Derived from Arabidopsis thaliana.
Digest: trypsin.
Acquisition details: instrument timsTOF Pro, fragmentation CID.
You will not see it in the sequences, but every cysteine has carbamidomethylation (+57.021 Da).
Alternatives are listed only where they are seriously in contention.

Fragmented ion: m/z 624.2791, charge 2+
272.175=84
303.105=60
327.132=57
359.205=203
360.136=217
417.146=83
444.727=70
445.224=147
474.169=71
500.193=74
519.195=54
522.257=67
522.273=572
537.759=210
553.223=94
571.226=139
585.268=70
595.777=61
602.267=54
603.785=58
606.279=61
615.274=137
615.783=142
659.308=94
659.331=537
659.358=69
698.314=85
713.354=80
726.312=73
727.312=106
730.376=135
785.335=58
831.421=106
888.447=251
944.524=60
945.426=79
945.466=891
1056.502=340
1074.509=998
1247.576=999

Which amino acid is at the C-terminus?
R = arginine.

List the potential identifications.
- [Acetyl]-MEGGTAHYSPR - 99%

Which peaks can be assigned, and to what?
272.175: y2+, 303.105: b2+, 359.205: y3+, 417.146: b4+, 444.727: y8++, 500.193: b5-H2O+, 522.273: y4+, 537.759: y10++, 571.226: b6-H2O+, 615.274: p-H2O++, 659.331: y5+, 713.354: y6-NH3+, 730.376: y6+, 831.421: y7+, 888.447: y8+, 945.466: y9+, 1056.502: y10-H2O+, 1074.509: y10+

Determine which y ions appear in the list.
y2, y3, y4, y5, y6, y7, y8, y9 and y10.

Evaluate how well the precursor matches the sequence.
Computed m/z 624.2773, giving +2.9 ppm error.